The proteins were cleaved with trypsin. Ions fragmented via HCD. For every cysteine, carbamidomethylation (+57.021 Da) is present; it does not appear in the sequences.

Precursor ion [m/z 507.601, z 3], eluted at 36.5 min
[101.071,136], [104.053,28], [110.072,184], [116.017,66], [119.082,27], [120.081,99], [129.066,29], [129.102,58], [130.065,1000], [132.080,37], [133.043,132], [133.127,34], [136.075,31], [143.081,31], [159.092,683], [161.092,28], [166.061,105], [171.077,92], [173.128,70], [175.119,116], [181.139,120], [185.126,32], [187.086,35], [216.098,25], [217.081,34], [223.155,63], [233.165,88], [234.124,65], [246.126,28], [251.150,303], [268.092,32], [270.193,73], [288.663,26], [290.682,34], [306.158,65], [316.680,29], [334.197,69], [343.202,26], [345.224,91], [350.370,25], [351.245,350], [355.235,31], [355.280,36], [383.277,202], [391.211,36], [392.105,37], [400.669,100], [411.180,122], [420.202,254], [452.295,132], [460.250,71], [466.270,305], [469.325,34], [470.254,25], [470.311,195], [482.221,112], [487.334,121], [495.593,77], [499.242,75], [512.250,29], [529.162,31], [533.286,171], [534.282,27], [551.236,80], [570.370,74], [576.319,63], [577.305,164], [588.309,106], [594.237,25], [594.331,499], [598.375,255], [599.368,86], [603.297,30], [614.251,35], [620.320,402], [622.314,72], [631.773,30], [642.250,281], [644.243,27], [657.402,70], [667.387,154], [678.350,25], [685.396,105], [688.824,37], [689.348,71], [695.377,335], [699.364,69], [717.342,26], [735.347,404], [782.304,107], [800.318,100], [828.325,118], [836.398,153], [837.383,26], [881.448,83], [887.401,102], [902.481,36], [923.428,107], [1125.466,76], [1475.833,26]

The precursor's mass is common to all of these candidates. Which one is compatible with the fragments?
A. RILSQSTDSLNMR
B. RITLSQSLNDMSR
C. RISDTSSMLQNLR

A
Number of matched b and y ions: 14 for A, 3 for B and 2 for C.

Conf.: 99%
Annotated peaks:
735.35 y6
620.32 y5
598.38 b5
420.20 y3
383.28 b3
470.31 b4
533.29 y4
667.39 b6-18
836.40 y7
101.07 immonium Q
452.30 b4-18
175.12 y1
923.43 y8
685.40 b6
570.37 a5
270.19 b2
657.40 a6
334.20 b6-18(2+)
306.16 y2
355.28 a3
290.68 b5-18(2+)
603.30 y5-17
104.05 immonium M
717.34 y6-18
343.20 b6(2+)